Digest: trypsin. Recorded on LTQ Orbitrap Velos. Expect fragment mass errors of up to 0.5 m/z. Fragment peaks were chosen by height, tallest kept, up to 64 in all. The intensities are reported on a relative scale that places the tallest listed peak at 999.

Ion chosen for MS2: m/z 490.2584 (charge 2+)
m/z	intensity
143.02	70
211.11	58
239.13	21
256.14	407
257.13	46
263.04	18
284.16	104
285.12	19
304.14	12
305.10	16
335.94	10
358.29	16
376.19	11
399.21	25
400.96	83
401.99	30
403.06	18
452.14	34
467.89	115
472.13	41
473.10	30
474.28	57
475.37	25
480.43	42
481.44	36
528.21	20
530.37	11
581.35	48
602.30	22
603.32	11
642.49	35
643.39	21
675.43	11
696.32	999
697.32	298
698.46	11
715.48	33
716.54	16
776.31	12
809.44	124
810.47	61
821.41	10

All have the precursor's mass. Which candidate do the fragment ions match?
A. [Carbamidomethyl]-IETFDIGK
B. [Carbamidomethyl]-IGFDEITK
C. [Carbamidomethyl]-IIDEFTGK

Candidate C. b and y ion matches: 3 for A, 1 for B and 10 for C.

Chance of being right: 85%
Annotation: {"a1": 143.02, "a2": 256.14, "b2": 284.16, "b3": 399.21, "y4": 452.14, "y5": 581.35, "y6": 696.32, "y6+i": 697.32, "y7": 809.44, "y7+i": 810.47}